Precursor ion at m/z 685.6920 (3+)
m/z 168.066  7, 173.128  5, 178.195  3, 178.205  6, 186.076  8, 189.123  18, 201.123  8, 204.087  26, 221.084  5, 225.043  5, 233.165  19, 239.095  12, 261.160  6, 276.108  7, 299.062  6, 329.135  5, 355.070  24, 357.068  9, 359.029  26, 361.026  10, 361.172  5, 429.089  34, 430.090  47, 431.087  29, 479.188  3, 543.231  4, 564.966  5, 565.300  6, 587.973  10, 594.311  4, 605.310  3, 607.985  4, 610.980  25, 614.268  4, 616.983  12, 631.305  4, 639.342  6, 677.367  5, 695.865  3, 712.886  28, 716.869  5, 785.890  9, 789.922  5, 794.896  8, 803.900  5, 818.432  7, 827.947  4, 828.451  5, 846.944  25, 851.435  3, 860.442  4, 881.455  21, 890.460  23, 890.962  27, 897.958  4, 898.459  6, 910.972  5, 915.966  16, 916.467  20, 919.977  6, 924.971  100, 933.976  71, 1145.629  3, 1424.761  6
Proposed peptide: FITDRPSTKVHAAPGGGSSLG
Chance of being right: 0.90
Matched intensity: 46%
Bond coverage: 9 of 20
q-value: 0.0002
Peak assignments: y2 (189.123), y8 (631.305), y19^2 (897.958), b2 (261.160), b10 (1145.629), b12^2 (677.367), b13 (1424.761), b13^2 (712.886), b15^2 (789.922), b16^2 (818.432), b17^2 (846.944), b18^2 (890.460), b19^2 (933.976), b18-18^2 (881.455), b19-18^2 (924.971), a2 (233.165), internal SL-28 (173.128), internal SL (201.123), b18^2 isotope (890.962), y19^2 isotope (898.459)

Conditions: Sample organism: Physcomitrium patens. The sample: material: gametophore; extract: endogenous peptides. Prep note: protease digestion skipped. Precursors were fragmented using HCD; instrument: Q Exactive HF.